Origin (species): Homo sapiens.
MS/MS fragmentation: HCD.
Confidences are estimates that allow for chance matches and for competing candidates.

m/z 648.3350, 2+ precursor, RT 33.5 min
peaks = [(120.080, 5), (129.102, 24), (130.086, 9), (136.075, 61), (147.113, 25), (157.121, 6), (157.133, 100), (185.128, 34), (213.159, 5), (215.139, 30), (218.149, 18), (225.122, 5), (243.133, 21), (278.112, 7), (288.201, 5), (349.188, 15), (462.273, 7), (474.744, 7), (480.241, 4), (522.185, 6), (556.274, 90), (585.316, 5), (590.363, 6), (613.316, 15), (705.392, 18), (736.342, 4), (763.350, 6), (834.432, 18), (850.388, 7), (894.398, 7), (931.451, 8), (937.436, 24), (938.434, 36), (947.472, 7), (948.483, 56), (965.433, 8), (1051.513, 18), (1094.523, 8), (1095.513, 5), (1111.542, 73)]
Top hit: AIYNEDKLMAK, 0.99
Elemental formula: C57H94N14O18S; Calculated mass: 1294.6591 Da; Intensity explained: 73%
Labelled peaks:
y1	147.11
y2	218.15
y3	349.19
y4	462.27
y5	590.36
y6	705.39
y7	834.43
y8	948.48
y8^2	474.74
y9	1111.54
y9^2	556.27
b2	185.13
b8	947.47
y1-H2O	129.10
y1-NH3	130.09
y8-NH3	931.45
y9-NH3	1094.52
a2	157.13
internal YN	278.11
internal YNED	522.19
immonium Y	136.08